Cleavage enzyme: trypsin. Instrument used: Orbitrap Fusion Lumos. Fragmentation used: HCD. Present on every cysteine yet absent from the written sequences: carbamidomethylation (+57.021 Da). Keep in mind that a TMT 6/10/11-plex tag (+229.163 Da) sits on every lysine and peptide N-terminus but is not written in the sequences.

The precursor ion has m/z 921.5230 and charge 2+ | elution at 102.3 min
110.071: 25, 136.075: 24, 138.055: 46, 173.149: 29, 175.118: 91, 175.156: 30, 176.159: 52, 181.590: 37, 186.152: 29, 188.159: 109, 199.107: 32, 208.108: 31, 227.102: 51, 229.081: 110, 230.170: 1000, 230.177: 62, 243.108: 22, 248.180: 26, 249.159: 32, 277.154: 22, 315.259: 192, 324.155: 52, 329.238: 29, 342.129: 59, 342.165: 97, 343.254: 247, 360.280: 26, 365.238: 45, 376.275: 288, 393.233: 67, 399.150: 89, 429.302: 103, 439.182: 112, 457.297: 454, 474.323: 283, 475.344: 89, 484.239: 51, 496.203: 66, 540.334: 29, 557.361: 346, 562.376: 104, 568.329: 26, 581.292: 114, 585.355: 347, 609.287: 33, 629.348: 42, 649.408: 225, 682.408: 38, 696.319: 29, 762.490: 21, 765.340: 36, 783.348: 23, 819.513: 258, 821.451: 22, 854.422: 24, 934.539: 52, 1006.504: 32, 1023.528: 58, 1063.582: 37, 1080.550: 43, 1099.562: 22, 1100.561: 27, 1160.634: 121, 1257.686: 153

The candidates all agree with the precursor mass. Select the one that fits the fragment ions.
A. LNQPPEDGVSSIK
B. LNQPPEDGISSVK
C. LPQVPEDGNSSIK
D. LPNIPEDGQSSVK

Result: B, LNQPPEDGISSVK.

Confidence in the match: very high, 99%
Explained peaks:
- 376.275: y1 +K
- 475.344: y2 +V
- 562.376: y3 +S
- 649.408: y4 +S
- 762.490: y5 +I
- 819.513: y6 +G
- 934.539: y7 +D
- 1063.582: y8 +E
- 1160.634: y9 +P
- 1257.686: y10 +P
- 629.348: y10++
- 343.254: b1 +L
- 457.297: b2 +N
- 585.355: b3 +Q
- 682.408: b4 +P
- 1023.528: b7 +PED
- 1080.550: b8 +G
- 568.329: b3-NH3
- 1006.504: b7-NH3
- 315.259: a1
- 429.302: a2
- 557.361: a3
- 199.107: PE-CO internal
- 227.102: PE internal
- 243.108: NQ internal
- 324.155: PPE internal
- 342.129: PED internal
- 399.150: PEDG internal
- 439.182: PPED internal
- 496.203: PPEDG internal
- 609.287: PPEDGI internal
- 230.170: tag ion